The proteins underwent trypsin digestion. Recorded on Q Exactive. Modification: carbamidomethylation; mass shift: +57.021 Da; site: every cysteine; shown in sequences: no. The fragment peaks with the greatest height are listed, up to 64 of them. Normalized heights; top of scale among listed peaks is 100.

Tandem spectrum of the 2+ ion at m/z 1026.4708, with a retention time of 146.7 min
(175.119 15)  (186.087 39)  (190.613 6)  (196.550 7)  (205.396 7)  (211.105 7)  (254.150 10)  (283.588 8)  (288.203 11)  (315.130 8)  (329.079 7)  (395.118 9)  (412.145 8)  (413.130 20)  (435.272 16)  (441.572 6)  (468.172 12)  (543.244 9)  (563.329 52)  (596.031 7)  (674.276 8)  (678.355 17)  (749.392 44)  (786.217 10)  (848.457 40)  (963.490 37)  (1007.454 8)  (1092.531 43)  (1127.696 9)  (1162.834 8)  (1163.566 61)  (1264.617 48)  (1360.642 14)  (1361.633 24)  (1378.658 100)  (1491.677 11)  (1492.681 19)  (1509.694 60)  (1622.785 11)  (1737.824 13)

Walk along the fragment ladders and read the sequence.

The precursor sits at m/z 1026.4708 with charge 2+, so the neutral mass is 2050.927 Da.

y series, read from the C-terminus, beginning at water plus a proton (19.018):
y1 175.119: +156.101 = R
y2 288.203: +113.084 = L/I
y3 435.272: +147.069 = F
y4 563.329: +128.057 = Q
y5 678.355: +115.026 = D
y6 749.392: +71.037 = A
y7 848.457: +99.065 = V
y8 963.490: +115.033 = D
y9 1092.531: +129.041 = E
y10 1163.566: +71.035 = A
y11 1264.617: +101.051 = T
y12 1378.658: +114.041 = N
y13 1509.694: +131.036 = M
y14 1622.785: +113.091 = L/I
y15 1737.824: +115.039 = D
The gap from the last y ion to the whole peptide (MH+) is 314.11, which corresponds to unidentified residues

We read the b series from the N-terminus, starting from a proton (1.007):
b2 186.087: +185.080 = a gap that could be A + N, or G + Q
b3 315.130: +129.043 = E
b5 543.244: +228.114 = a gap that could be D + L/I, or E + V
b6 674.276: +131.032 = M

That gives [185.080]EDLMNTAEDVADQFLR; these steps do not settle the rest. I and L are not distinguished.

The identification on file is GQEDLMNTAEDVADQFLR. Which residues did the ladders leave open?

GQ accounts for the 185.080 gap (calc. 185.080).
Calculated mass 2050.927 Da; observed 2050.927 Da.

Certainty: confident
Annotated peaks:
| m/z | ion |
|---|---|
| 175.119 | y(1) |
| 186.087 | b(2) |
| 288.203 | y(2) |
| 315.130 | b(3) |
| 412.145 | b(4)-18 |
| 413.130 | b(4)-17 |
| 435.272 | y(3) |
| 543.244 | b(5) |
| 563.329 | y(4) |
| 674.276 | b(6) |
| 678.355 | y(5) |
| 749.392 | y(6) |
| 848.457 | y(7) |
| 963.490 | y(8) |
| 1092.531 | y(9) |
| 1163.566 | y(10) |
| 1264.617 | y(11) |
| 1360.642 | y(12)-18 |
| 1361.633 | y(12)-17 |
| 1378.658 | y(12) |
| 1491.677 | y(13)-18 |
| 1492.681 | y(13)-17 |
| 1509.694 | y(13) |
| 1622.785 | y(14) |
| 1737.824 | y(15) |